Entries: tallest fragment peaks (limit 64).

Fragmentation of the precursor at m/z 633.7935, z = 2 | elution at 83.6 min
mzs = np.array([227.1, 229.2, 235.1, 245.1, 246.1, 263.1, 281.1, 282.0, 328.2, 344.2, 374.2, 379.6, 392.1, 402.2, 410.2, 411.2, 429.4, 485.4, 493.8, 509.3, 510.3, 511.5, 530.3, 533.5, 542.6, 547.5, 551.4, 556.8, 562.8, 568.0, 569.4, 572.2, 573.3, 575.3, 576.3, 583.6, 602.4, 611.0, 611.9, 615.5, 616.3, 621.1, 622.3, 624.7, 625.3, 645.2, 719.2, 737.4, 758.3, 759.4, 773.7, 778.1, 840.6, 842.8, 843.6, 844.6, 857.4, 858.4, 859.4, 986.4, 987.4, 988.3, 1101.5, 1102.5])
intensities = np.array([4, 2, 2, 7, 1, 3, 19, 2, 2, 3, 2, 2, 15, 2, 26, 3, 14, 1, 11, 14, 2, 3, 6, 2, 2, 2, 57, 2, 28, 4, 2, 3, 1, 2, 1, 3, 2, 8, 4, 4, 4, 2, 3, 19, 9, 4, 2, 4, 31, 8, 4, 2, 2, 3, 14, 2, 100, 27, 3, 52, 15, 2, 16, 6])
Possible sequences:
1. RNMQDLVEDF (0.99)
Modifications: none
Formula: C53H83N15O19S
Calculated mass: 1265.5710 Da
Share of listed intensity explained: 76%
Bonds covered: 7 of 9
Source protein: Keratin, type II cytoskeletal 5 (KRT5, P13647)
Location: 245-254
Protein's organism: Homo sapiens
Residues the ladder does not order: R1-M3
Fragment assignments: 263.1 [y2-H2O], 281.1 [y2], 374.2 [a3], 392.1 [y3-H2O], 402.2 [b3], 410.2 [y3], 411.2 [y3 13C], 429.4 [b7++], 493.8 [b8++], 509.3 [y4], 510.3 [y4 13C], 530.3 [b4], 551.4 [b9++], 622.3 [y5], 624.7 [precursor-H2O++], 645.2 [b5], 737.4 [y6], 758.3 [b6], 759.4 [b6 13C], 857.4 [b7], 858.4 [b7 13C], 986.4 [b8], 987.4 [b8 13C], 1101.5 [b9], 1102.5 [b9 13C]

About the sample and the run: Organism(s): Homo sapiens. Conditions of this sample: method: Orbitrap Fusion Lumos, chymotrypsin digest, CID. The peptides result from digestion with chymotrypsin. Fragmentation technique: CID. The fragment scans are low resolution (about ±0.5 m/z).